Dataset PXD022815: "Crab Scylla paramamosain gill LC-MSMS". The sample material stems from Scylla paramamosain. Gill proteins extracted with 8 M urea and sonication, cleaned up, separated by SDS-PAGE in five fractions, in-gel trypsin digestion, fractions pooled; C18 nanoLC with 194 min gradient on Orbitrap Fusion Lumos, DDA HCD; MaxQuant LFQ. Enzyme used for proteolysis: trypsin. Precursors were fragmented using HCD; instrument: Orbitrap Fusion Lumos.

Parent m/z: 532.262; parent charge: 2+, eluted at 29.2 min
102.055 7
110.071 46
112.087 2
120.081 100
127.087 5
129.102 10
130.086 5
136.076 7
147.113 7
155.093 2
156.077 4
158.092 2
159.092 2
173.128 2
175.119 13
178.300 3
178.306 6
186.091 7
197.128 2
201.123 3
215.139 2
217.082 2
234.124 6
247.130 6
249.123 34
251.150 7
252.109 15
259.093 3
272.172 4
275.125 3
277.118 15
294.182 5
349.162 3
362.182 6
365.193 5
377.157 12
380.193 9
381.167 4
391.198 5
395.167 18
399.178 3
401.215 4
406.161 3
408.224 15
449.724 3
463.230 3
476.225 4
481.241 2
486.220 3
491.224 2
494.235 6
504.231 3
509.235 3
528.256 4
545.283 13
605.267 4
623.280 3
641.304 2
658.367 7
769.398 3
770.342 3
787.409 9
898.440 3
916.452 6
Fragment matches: 147.113 -> y1 +K; 294.182 -> y2 +F; 408.224 -> y3 +N; 545.283 -> y4 +H; 658.367 -> y5 +L; 787.409 -> y6 +E; 916.452 -> y7 +E; 277.118 -> b2 +FE; 406.161 -> b3 +E; 770.342 -> b6 +LHN; 129.102 -> y1-H2O; 130.086 -> y1-NH3; 391.198 -> y3-NH3; 528.256 -> y4-NH3; 769.398 -> y6-H2O; 898.440 -> y7-H2O; 449.724 -> y7-H2O++; 249.123 -> a2; 251.150 -> int. LH; 252.109 -> int. HN; 259.093 -> int. EE; 362.182 -> int. ELH-H2O; 365.193 -> int. LHN; 380.193 -> int. ELH; 399.178 -> int. HNF; 494.235 -> int. ELHN; 509.235 -> int. EELH; 102.055 -> immonium E; 110.071 -> immonium H; 120.081 -> immonium F
Candidate: FEELHNFK (prob. 0.99)
PTMs: none | Monoisotopic mass: 1062.5134 Da | Intensity explained: 70% | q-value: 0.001 | From protein: Tyrosinase copper-binding domain-containing protein (O3P69_015327, A0AAW0T6A2) | Species: Scylla paramamosain | Cleavage: one end was not made by the enzyme